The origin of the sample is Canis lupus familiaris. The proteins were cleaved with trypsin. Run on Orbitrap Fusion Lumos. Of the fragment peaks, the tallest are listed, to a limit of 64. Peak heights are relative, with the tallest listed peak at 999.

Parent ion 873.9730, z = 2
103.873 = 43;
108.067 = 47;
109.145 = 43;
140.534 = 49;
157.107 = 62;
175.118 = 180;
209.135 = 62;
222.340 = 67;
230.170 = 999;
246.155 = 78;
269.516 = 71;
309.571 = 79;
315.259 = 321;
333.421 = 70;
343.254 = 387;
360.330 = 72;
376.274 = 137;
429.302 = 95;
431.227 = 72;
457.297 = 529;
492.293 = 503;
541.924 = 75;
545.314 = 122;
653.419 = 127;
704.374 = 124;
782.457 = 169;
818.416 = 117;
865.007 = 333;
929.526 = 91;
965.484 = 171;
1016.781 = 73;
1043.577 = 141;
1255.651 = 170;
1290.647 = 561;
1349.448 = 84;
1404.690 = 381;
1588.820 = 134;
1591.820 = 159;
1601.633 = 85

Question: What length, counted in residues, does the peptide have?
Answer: Peptide length = 13 residues.

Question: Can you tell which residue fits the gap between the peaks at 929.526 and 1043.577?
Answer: Observed 114.051, residue mass 114.043, matched to asparagine (N).

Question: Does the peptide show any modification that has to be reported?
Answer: Yes (a TMT 6/10/11-plex tag on the N-terminus).

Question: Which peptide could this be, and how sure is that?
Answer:
  (+229.16)-INPVEFNPDFVAR (secure, 99%)

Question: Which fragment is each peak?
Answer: [(157.107, "y1-H2O"), (175.118, "y1"), (230.170, "cleaved tag"), (246.155, "y2"), (315.259, "a1"), (343.254, "b1"), (429.302, "a2"), (457.297, "b2"), (492.293, "y4"), (653.419, "b4"), (704.374, "y6"), (782.457, "b5"), (818.416, "y7"), (929.526, "b6"), (965.484, "y8"), (1043.577, "b7"), (1255.651, "b9"), (1290.647, "y11"), (1404.690, "y12")]

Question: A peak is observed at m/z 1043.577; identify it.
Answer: Ion b7 is the peak at m/z 1043.577: the first 7 residues (INPVEFN), charge 1+.

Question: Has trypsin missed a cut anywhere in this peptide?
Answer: None present.